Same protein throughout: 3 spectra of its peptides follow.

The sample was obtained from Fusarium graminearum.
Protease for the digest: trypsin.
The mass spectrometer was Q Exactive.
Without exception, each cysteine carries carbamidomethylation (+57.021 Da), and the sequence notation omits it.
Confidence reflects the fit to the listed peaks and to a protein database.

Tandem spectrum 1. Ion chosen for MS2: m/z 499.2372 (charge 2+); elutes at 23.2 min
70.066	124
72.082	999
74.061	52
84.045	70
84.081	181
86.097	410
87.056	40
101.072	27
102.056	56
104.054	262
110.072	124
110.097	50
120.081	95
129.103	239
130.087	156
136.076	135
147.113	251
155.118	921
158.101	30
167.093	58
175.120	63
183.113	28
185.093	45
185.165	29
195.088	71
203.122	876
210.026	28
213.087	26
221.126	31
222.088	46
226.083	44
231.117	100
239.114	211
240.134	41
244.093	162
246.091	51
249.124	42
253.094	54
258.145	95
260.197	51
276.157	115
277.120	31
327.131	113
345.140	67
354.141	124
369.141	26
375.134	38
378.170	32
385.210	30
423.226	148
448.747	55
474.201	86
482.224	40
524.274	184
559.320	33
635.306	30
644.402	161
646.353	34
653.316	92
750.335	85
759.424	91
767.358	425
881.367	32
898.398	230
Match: VMNETFEK 0.99
Marked peaks:
m/z 72.082: immonium V
m/z 203.122: a2
m/z 767.358: y6
m/z 104.054: immonium M
m/z 147.113: y1
m/z 129.103: y1-H2O
m/z 898.398: y7
m/z 524.274: y4
m/z 84.081: immonium K-NH3
m/z 244.093: internal NE
m/z 130.087: y1-NH3
m/z 423.226: y3
m/z 276.157: y2
m/z 327.131: internal NET-H2O
m/z 231.117: b2
m/z 120.081: immonium F
m/z 258.145: y2-H2O
m/z 653.316: y5
m/z 474.201: b4
m/z 750.335: y6-NH3
m/z 84.045: immonium E-H2O
m/z 345.140: internal NET
m/z 102.056: immonium E
m/z 74.061: immonium T
m/z 246.091: internal MN
m/z 226.083: internal NE-H2O
m/z 249.124: internal TF
m/z 87.056: immonium N
m/z 375.134: internal MNE
m/z 881.367: y7-NH3
m/z 277.120: internal FE
m/z 635.306: y5-H2O

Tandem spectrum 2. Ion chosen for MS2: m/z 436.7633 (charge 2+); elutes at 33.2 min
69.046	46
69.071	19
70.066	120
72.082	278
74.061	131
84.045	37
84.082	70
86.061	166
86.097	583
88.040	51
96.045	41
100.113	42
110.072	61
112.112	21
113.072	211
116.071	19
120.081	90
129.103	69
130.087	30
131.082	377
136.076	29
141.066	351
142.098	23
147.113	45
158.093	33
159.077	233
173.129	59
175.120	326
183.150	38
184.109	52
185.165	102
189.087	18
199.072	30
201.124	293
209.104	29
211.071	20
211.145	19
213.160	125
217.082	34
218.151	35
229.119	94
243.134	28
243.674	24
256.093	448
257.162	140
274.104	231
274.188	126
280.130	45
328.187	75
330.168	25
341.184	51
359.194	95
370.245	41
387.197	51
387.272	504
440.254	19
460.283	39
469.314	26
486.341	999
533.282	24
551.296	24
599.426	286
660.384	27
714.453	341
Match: GTDIVIVR 0.99
Marked peaks:
m/z 486.341: y4
m/z 86.097: immonium L/I
m/z 387.272: y3
m/z 256.093: b3-H2O
m/z 131.082: a2
m/z 141.066: b2-H2O
m/z 714.453: y6
m/z 175.120: y1
m/z 201.124: internal DI-CO
m/z 599.426: y5
m/z 72.082: immonium V
m/z 159.077: b2
m/z 274.104: b3
m/z 257.162: y2-NH3
m/z 74.061: immonium T
m/z 274.188: y2
m/z 213.160: internal IV
m/z 185.165: internal IV-CO
m/z 229.119: internal DI
m/z 328.187: internal DIV
m/z 88.040: immonium D
m/z 370.245: y3-NH3
m/z 217.082: internal TD
m/z 158.093: y1-NH3
m/z 199.072: internal TD-H2O
m/z 469.314: y4-NH3
m/z 330.168: internal TDI
m/z 243.674: y4²⁺
m/z 189.087: internal TD-CO

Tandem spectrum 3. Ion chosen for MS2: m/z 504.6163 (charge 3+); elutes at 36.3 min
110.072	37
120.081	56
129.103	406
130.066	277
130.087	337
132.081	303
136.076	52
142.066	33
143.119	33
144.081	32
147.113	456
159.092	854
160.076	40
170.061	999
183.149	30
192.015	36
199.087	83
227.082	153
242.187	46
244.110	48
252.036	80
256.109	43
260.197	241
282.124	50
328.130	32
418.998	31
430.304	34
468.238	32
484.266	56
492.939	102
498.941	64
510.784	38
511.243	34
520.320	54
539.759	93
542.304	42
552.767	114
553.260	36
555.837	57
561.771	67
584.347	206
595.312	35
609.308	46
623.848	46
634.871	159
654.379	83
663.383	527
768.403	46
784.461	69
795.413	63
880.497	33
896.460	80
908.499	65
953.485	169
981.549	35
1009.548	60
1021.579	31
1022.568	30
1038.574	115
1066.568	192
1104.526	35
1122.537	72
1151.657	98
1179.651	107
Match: WGTGAVRPEQGLLK 0.99
Marked peaks:
m/z 159.092: immonium W
m/z 663.383: y13²⁺
m/z 147.113: y1
m/z 129.103: y1-H2O
m/z 130.087: y1-NH3
m/z 260.197: y2
m/z 584.347: y11²⁺
m/z 634.871: y12²⁺
m/z 654.379: y13-H2O²⁺
m/z 1122.537: b11-NH3
m/z 784.461: y7
m/z 561.771: b11-NH3²⁺
m/z 498.941: parent-NH3³⁺
m/z 555.837: y10²⁺
m/z 520.320: y9²⁺
m/z 244.110: b2
m/z 242.187: y2-H2O
m/z 430.304: y4

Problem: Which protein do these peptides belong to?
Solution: 3-isopropylmalate dehydrogenase (FUG_LOCUS103875, A0A2H3FI89, Gibberella zeae).

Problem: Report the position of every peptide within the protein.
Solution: WGTGAVRPEQGLLK (82-95), GTDIVIVR (129-136), VMNETFEK (204-211).

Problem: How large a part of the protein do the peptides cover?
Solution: Of 366 residues, they cover 30 (8%).